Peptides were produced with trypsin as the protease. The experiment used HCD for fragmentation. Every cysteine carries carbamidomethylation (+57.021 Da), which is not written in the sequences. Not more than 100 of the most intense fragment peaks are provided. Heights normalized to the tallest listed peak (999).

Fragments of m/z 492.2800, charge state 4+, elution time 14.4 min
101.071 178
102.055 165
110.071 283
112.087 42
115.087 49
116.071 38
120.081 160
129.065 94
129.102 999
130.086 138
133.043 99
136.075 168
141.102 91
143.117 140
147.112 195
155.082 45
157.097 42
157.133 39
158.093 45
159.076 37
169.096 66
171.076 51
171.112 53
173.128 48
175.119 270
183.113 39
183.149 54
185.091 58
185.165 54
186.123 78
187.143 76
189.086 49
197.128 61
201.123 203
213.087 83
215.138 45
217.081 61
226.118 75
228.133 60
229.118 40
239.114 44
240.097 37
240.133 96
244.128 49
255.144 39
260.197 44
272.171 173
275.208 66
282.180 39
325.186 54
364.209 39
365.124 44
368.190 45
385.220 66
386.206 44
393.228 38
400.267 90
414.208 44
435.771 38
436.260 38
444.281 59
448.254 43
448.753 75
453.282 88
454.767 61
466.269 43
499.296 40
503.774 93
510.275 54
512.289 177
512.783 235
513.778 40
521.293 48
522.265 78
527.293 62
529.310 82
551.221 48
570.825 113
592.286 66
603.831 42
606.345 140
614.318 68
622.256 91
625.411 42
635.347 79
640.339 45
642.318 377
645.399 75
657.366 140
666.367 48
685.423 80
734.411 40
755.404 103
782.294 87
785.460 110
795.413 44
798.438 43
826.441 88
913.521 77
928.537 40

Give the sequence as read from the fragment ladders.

In neutral form, the 4+ precursor at m/z 492.2800 has a mass of 1965.091 Da.

Reading from the C-terminal end, the y series starts at water plus a proton (19.018):
y1 175.119: +156.101 = R
y2 272.171: +97.052 = P
y3 400.267: +128.096 = K
y4 529.310: +129.043 = E
y5 657.366: +128.056 = Q
y6 785.460: +128.094 = K
y7 913.521: +128.061 = Q
From the last y ion up to MH+: 1052.58 = unidentified residues

The b ions, taken from the N-terminus, build up from a proton (1.007):
b2 229.118: +228.111 = a gap that could be D + L/I, or E + V, or M + P
b3 385.220: +156.102 = R
b5 642.318: +257.098 = a gap that could be A + W, or C(+57.02) + P, or E + Q
b6 755.404: +113.086 = L/I
b7 826.441: +71.037 = A

Between the cleavages of b 826.441 and y 913.521, by the precursor mass: 227.14 = a gap that could be A + R, or K + V, or L/I + N, or Q + V

Partial sequence: [gap 228.111]R[gap 257.098]LA[gap 227.14]QKQEKPR. L = Leu or Ile.

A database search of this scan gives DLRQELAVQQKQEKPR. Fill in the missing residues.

The gap of 228.111 is DL, calculated 228.111.
The gap of 257.098 is QE, calculated 257.101.
The gap of 227.14 is VQ, calculated 227.127.
The peptide's calculated mass is 1965.076 Da.

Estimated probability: 90%
Assigned peaks: 101.071: imm. Q | 102.055: imm. E | 112.087: imm. R-NH3 | 158.093: y1-NH3 | 175.119: y1 | 201.123: a2 | 229.118: b2 | 255.144: y2-NH3 | 272.171: y2 | 368.190: b3-NH3 | 385.220: b3 | 400.267: y3 | 414.208: internal-RQE | 448.254: y7-H2O²⁺ | 448.753: y7-NH3²⁺ | 512.783: y8-NH3²⁺ | 521.293: y8²⁺ | 527.293: internal-LRQE | 529.310: y4 | 570.825: y9²⁺ | 606.345: y10²⁺ | 640.339: y5-NH3 | 642.318: b5 | 657.366: y5 | 755.404: b6 | 785.460: y6 | 826.441: b7 | 913.521: y7